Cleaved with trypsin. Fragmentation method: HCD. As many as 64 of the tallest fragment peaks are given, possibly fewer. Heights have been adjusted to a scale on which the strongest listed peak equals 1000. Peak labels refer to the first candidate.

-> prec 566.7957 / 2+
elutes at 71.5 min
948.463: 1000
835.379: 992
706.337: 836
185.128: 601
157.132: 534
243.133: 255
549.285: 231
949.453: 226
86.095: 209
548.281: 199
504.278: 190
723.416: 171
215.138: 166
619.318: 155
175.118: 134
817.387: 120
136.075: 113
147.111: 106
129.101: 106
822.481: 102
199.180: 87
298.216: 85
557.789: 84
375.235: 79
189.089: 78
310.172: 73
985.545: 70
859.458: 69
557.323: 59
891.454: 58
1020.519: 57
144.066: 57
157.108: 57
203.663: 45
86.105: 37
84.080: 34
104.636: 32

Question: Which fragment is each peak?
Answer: y1 +R = 175.12 | y3 +SL = 375.24 | y4 +E = 504.28 | y6 +SD = 706.34 | y7 +E = 835.38 | y8 +L = 948.46 | b2 +AL = 185.13 | b3 +L = 298.22 | y1-H2O = 157.11 | a2 = 157.13 | p-H2O(2+) = 557.79 | internal LE-CO = 215.14 | internal LE = 243.13 | immonium L/I = 86.10

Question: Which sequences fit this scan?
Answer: ALLESDESLR
Match probability: 0.99

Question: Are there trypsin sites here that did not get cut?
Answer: No site was missed.

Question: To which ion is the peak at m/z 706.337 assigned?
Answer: At m/z 706.337 the ion is y6, which denotes the last 6 residues (SDESLR), charge 1+.

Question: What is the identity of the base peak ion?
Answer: At m/z 948.463 the ion is y8, which denotes the last 8 residues (LESDESLR), charge 1+.

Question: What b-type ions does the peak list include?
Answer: b2 and b3.